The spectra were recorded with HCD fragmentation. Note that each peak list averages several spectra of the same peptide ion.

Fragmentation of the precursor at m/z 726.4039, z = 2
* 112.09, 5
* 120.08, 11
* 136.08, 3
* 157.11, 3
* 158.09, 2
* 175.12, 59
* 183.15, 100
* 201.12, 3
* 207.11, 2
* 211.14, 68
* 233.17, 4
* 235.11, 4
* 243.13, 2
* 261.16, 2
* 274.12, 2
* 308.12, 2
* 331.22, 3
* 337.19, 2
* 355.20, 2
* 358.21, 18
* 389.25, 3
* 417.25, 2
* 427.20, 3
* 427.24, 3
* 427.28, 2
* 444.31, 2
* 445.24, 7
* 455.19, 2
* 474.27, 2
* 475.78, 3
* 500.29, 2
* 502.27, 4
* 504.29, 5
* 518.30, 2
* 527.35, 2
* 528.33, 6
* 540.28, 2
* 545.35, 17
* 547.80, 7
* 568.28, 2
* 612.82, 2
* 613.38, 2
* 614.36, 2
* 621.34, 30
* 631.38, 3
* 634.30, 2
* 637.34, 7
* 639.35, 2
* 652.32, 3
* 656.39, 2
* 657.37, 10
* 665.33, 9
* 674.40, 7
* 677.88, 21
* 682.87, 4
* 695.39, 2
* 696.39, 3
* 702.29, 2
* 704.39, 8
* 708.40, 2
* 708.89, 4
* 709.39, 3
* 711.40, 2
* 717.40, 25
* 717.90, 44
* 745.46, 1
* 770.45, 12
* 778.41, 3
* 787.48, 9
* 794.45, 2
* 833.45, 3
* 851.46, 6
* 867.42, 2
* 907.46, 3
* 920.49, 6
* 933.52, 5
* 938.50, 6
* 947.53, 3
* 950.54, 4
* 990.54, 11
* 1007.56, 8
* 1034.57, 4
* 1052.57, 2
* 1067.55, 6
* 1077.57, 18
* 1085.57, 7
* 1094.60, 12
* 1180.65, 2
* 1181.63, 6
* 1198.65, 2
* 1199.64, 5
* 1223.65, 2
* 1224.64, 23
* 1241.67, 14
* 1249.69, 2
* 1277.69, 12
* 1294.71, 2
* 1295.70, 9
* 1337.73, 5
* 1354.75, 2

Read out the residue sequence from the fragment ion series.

The precursor ion at m/z 726.4039 carries charge 2+, so its neutral mass is 1450.793 Da.

y ladder, read from the C-terminal end, beginning with water plus a proton (19.018):
y1 175.12: +156.10 = R
y2 331.22: +156.10 = R
y3 444.31: +113.09 = L/I
y4 545.35: +101.04 = T
y5 674.40: +129.05 = E
y6 787.48: +113.08 = L/I
y7 950.54: +163.06 = Y
y8 1007.56: +57.02 = G
y9 1094.60: +87.04 = S
y10 1241.67: +147.07 = F
y11 1354.75: +113.08 = L/I
MH+ - last y ion: 97.05 = P

b-ion series, N-terminus onward, starting at 1.007 (a proton):
b2 211.14: +210.13 = perhaps L/I + P (order unknown)
b3 358.21: +147.07 = F
b4 445.24: +87.03 = S
b5 502.27: +57.03 = G
b6 665.33: +163.06 = Y
b7 778.41: +113.08 = L/I
b8 907.46: +129.05 = E
b? 1277.69: +370.23 = an unread stretch
Remaining mass between the last b ion and MH+ - H2O: 156.10 = R

Assigned peptide PLFSGYIETLRR, theoretical mass 1450.793 Da. These steps cannot tell L from I.

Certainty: 0.99
Fragment matches: 175.12 -> y1, 331.22 -> y2, 444.31 -> y3, 545.35 -> y4, 674.40 -> y5, 787.48 -> y6, 950.54 -> y7, 475.78 -> y7^2+, 1007.56 -> y8, 504.29 -> y8^2+, 1094.60 -> y9, 547.80 -> y9^2+, 1241.67 -> y10, 621.34 -> y10^2+, 1354.75 -> y11, 677.88 -> y11^2+, 211.14 -> b2, 358.21 -> b3, 445.24 -> b4, 502.27 -> b5, 665.33 -> b6, 778.41 -> b7, 907.46 -> b8, 1277.69 -> b11, 639.35 -> b11^2+, 157.11 -> y1-18, 158.09 -> y1-17, 427.28 -> y3-17, 527.35 -> y4-18, 528.33 -> y4-17, 656.39 -> y5-18, 657.37 -> y5-17, 770.45 -> y6-17, 933.52 -> y7-17, 990.54 -> y8-17, 1077.57 -> y9-17, 1223.65 -> y10-18, 1224.64 -> y10-17, 612.82 -> y10-17^2+, 1337.73 -> y11-17, 427.24 -> b4-18, 183.15 -> a2, 417.25 -> a4, 474.27 -> a5, 637.34 -> a6, 1249.69 -> a11, 717.40 -> p-18^2+, 717.90 -> p-17^2+, 207.11 -> FS-28 internal, 233.17 -> LF-28 internal, 235.11 -> FS internal, 243.13 -> IE internal, 261.16 -> LF internal, 308.12 -> SGY internal, 455.19 -> FSGY internal, 500.29 -> ETLR internal, 112.09 -> imm. R-17, 120.08 -> imm. F, 136.08 -> imm. Y